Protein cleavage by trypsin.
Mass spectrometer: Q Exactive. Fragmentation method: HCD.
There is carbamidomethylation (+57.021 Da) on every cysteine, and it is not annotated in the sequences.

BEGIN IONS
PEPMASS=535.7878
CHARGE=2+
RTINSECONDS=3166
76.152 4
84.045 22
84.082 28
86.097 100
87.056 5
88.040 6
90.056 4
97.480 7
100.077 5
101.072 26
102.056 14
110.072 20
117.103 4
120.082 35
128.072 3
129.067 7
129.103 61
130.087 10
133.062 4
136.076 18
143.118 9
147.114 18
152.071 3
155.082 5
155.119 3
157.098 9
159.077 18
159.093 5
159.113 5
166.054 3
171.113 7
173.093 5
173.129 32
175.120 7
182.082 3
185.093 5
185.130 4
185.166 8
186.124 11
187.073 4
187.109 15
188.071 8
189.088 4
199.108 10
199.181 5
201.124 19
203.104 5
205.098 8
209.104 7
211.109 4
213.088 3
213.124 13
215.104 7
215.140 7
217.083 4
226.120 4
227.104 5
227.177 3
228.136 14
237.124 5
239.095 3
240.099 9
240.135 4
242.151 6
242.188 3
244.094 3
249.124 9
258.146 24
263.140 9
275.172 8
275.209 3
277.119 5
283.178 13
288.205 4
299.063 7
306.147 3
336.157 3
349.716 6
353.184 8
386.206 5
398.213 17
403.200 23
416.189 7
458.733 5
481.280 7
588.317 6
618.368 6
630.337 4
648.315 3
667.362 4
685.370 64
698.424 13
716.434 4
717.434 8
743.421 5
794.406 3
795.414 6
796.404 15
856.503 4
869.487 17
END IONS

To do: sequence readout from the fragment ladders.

The 2+ precursor at m/z 535.7878 corresponds to a neutral mass of 1069.561 Da.

y-ion series, C-terminus onward, starting at 19.018 (water plus a proton):
y1 205.098: +186.080 = W
y2 306.147: +101.049 = T
y3 403.200: +97.053 = P
y5 588.317: +185.117 = a gap that may be G + K (this step gives no order)
y6 685.370: +97.053 = P
Delta (MH+ - last y): 385.20 = a stretch that the mass alone does not identify

Here is the b series, read from the N-terminus and starting from a proton (1.007):
b2 159.077: +158.070 = a gap that may be A + S, or G + T (this step gives no order)
b3 258.146: +99.069 = V
b4 386.206: +128.060 = Q

Together the steps give {158.070}VQP{185.117}PTW, with each open stretch written as its mass.

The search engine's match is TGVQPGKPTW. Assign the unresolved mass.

158.070 Da is TG, whose residues add up to 158.069.
185.117 Da is GK, whose residues add up to 185.116.
The peptide's calculated mass is 1069.556 Da.

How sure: 99%
Annotated peaks:
84.045	Imm-Q-NH3
84.082	Imm-K-NH3
101.072	Imm-Q
159.077	b2
159.093	Imm-W
205.098	y1
240.135	b3-H2O
258.146	b3
306.147	y2
386.206	b4
398.213	y7-H2O(2+)
403.200	y3
588.317	y5
667.362	y6-H2O
685.370	y6
795.414	y7-H2O
796.404	y7-NH3